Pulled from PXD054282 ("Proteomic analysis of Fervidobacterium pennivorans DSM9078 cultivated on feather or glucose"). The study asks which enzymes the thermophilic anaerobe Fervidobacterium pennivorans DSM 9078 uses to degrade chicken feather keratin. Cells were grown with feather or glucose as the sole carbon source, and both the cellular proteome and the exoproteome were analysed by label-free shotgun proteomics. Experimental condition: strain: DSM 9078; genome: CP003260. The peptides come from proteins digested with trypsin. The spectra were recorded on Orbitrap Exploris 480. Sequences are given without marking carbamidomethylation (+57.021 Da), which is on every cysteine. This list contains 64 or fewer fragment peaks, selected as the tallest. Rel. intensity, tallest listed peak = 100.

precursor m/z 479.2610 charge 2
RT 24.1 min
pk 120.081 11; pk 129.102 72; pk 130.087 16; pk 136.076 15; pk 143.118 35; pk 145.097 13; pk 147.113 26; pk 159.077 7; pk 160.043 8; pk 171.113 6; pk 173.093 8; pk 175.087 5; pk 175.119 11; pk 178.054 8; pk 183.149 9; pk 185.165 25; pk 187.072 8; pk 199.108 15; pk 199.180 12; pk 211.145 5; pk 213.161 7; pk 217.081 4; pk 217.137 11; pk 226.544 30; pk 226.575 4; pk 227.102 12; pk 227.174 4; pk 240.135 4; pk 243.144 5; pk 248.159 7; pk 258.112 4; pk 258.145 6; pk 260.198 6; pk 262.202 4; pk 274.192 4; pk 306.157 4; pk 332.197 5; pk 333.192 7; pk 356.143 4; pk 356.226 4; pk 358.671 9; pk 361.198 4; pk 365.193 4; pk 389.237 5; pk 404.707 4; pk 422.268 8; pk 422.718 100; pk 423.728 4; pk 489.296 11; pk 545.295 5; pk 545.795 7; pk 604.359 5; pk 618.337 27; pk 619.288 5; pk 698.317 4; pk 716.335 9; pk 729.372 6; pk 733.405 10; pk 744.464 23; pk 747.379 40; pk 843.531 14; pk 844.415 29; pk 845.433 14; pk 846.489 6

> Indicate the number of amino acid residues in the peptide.
A total of 7 residues.

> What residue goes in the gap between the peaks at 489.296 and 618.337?
The gap amounts to 129.041; the matching residue is glutamate (E) at residue mass 129.043.

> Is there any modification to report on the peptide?
No reportable modification.

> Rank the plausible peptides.
LPEEWRK
Estimated probability: 95%

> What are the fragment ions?
y6++ (422.718), y1-H2O (129.102), y5 (747.379), y4 (618.337), y1 (147.113), y1-NH3 (130.087), y3 (489.296), a2 (183.149), y5-H2O (729.372), b2 (211.145), int(PEE) (356.143)

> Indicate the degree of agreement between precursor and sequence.
The computed m/z is 479.2613; the error is therefore -0.5 ppm.

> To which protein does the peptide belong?
ATP-dependent protease ATPase subunit HslU (hslU, H9UA01), residues 49 to 55.